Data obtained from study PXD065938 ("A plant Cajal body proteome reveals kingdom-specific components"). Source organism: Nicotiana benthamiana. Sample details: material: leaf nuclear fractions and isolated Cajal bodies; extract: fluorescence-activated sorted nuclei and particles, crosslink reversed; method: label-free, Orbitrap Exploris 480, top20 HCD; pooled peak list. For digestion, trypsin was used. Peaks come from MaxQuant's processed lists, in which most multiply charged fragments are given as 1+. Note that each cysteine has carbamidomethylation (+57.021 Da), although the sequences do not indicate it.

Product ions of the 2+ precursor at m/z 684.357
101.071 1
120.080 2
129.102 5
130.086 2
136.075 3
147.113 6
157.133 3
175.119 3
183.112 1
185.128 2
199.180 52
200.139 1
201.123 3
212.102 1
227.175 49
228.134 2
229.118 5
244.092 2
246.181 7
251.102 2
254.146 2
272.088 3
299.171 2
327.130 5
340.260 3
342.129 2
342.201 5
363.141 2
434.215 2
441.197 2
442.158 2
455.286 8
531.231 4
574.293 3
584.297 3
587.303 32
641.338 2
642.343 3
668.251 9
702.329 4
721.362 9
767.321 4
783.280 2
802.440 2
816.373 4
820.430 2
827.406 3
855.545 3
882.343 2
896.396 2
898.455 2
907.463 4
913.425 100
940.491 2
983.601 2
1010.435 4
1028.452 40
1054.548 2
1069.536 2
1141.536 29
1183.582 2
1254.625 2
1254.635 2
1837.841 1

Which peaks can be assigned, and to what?
y1-H2O+ 129.10
y1-NH3+ 130.09
y1+ 147.11
a2+ 199.18
internal ID-CO 201.12
internal PN 212.10
b2+ 227.18
internal ID 229.12
y2+ 246.18
internal DPN 327.13
b3+ 340.26
internal DPE 342.13
internal LID 342.20
internal PEDV 441.20
internal DPND 442.16
b4+ 455.29
y5+ 587.30
internal PNDPED 668.25
y6+ 702.33
y7+ 816.37
y8-NH3+ 896.40
y8+ 913.43
y9-H2O+ 1010.44
y9+ 1028.45
y10+ 1141.54
y11+ 1254.63

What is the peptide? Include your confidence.
LLIDPNDPEDVK
P(correct): 0.99

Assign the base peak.
Assignment for m/z 913.425: y8+, i.e. the last 8 residues (PNDPEDVK), charge 1+.